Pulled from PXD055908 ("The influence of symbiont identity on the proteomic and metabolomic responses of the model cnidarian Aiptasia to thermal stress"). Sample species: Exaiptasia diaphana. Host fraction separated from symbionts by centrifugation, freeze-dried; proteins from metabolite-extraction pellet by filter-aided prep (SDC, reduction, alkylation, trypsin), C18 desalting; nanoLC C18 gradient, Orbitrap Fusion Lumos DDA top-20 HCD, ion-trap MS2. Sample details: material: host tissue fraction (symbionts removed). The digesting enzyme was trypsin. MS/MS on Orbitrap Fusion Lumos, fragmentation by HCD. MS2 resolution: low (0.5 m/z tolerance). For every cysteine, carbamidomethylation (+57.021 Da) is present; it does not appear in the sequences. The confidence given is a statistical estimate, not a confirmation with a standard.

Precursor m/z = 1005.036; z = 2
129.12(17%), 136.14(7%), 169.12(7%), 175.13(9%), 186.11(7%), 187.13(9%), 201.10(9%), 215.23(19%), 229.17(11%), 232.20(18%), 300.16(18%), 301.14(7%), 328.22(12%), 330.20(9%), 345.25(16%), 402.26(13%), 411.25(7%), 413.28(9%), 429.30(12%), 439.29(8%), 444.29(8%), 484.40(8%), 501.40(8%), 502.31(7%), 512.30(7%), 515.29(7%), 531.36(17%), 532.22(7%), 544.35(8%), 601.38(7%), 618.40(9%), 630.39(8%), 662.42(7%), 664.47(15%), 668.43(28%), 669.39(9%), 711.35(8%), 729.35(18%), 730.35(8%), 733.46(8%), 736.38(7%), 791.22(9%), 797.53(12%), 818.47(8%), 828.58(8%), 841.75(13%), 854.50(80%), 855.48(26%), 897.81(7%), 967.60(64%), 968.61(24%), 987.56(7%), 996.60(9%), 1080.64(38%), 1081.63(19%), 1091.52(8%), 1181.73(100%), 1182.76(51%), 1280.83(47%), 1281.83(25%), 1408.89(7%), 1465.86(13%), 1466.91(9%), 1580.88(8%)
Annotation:
y1	175.13
y2	232.20
y3	345.25
y4	444.29
y5	531.36
y6	668.43
y7	797.53
y8	854.50
y9	967.60
y9++	484.40
y10	1080.64
y11	1181.73
y12	1280.83
y13	1408.89
y14	1465.86
y14++	733.46
y15	1580.88
y15++	791.22
y16++	841.75
b2	215.23
b3	328.22
b4	429.30
b5	544.35
b6	601.38
b7	729.35
b8	828.58
b4-H2O	411.25
b7-H2O	711.35
a2	187.13
a3	300.16
y5 isotope	532.22
y6 isotope	669.39
b7 isotope	730.35
y8 isotope	855.48
y9 isotope	968.61
y10 isotope	1081.63
y11 isotope	1182.76
y12 isotope	1281.83
y14 isotope	1466.91
ID: VDITDGQVTLLGEHSVIGR (99%)
Modifications: none | Chemical formula: C86H145N25O30 | Calculated monoisotopic mass: 2008.0589 Da | Share of listed intensity explained: 79% | Protein match: Superoxide dismutase [Cu-Zn] (A0A913WXK9) | Location: 94-112 | Precursor neutral mass: 2008.057 Da | Order not fixed by the main ion series: V1-D2